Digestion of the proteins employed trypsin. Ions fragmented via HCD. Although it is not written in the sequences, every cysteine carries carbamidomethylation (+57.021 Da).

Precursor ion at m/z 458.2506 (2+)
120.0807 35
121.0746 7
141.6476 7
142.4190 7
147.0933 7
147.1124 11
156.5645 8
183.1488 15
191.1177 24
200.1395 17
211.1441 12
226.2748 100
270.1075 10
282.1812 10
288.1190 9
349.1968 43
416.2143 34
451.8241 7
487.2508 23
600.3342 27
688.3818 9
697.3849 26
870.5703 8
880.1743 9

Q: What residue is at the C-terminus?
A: Lysine, K.

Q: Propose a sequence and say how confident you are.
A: FAPLAPGDK
How sure: 0.99

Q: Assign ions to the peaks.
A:
120.08 → imm(F)
147.11 → y1
183.15 → int(PL-CO)
191.12 → a2
211.14 → int(PL)
270.11 → int(PGD)
282.18 → int(APL)
349.20 → y7^2
416.21 → y4
487.25 → y5
600.33 → y6
697.38 → y7

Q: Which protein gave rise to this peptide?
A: K Homology domain-containing protein (CHLRE_12g549700v5, A0A2K3D694, Chlamydomonas reinhardtii), residues 35 to 43.

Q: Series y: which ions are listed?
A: y1, y4, y5, y6 and y7.